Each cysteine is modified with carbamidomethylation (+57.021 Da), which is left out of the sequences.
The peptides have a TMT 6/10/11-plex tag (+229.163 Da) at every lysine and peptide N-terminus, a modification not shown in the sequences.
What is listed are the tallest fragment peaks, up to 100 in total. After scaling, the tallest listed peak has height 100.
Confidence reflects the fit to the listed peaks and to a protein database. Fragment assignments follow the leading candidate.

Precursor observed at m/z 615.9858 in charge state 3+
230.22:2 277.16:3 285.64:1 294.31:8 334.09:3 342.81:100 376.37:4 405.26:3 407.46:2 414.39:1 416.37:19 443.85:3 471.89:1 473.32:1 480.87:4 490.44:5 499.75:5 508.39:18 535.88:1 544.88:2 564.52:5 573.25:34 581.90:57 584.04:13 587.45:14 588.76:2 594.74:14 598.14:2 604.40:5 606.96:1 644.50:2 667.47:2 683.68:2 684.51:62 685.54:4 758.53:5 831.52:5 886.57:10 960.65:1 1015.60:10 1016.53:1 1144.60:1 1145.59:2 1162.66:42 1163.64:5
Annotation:
ion	m/z
y1 +K	376.37
y2 +N	490.44
y3 +P	587.45
y3++	294.31
y4 +P	684.51
y4++	342.81
y5 +M(ox)	831.52
y5++	416.37
y6 +E	960.65
y6++	480.87
y7++ +Q	544.88
b2 +AI	414.39
b5 +DDN	758.53
b6 +Q	886.57
b6++	443.85
b7 +E	1015.60
b7++	508.39
b8 +M(ox)	1162.66
b8++	581.90
b8-H2O++	573.25
y4 13C	685.54
b7 13C	1016.53
b8 13C	1163.64
Ranking:
- AIDDNQEM(ox)PPNK - 0.99
Formula: C72[13C]8H130N18[15N]2O27S; Monoisotopic mass: 1844.9344 Da; Error: +0.6 ppm; Explained intensity: 85%; Backbone bonds with an ion: 8 of 11; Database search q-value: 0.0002; From protein: THO complex subunit 2 (THOC2, Q8NI27); Taxon: Homo sapiens; Order not fixed by the main ion series: A1-I2, D3-N5

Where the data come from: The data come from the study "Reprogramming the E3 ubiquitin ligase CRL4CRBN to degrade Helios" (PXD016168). The sample was obtained from Homo sapiens. Experimental condition: run type: fraction series; strain: Jurkat; material: cells; health: T-cell acute lymphoblastic leukemia cell line; time: 4 hours; tmt channels: vehicle (DMSO) x3, ALV1 1 µM, ALV2 1 µM; fraction: 20. Proteins were proteolysed with trypsin. The instrument was Orbitrap Fusion Lumos, and the fragmentation method was CID. The fragment scans are low resolution (about ±0.5 m/z).